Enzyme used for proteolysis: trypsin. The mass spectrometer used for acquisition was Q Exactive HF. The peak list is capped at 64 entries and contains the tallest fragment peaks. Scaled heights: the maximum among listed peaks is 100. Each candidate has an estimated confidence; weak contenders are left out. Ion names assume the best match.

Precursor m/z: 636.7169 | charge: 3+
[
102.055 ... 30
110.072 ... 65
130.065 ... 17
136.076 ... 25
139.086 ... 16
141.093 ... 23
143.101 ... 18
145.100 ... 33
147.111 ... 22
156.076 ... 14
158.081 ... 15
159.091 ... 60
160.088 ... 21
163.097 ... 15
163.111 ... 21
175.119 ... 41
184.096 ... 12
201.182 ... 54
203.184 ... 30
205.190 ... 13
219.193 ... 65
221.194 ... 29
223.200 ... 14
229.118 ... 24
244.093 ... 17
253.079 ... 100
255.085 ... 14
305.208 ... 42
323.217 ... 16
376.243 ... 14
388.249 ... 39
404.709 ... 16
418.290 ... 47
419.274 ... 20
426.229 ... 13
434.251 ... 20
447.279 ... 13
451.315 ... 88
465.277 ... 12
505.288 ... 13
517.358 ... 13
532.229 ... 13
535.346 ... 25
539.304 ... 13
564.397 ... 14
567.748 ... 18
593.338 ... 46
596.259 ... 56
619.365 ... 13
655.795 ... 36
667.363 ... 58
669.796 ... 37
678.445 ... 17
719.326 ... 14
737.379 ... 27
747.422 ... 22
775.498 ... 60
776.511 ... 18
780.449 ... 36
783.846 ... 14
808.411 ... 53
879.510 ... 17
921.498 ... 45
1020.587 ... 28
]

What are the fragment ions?
451.32 y1 +K[iTRAQ8plex], 564.40 y2 +L, 678.45 y4 +GG, 775.50 y5 +P, 388.25 y5 2+, 737.38 b4, 808.41 b5 +A, 921.50 b6 +I, 136.08 imm. Y

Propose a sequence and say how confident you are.
* [iTRAQ8plex]-GPYDAIVLPGGLK[iTRAQ8plex], 0.99

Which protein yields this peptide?
DJ-1 protein (DJ-1, A0A0A7HPN7), residues 65 to 77 (shared; other genes: 1).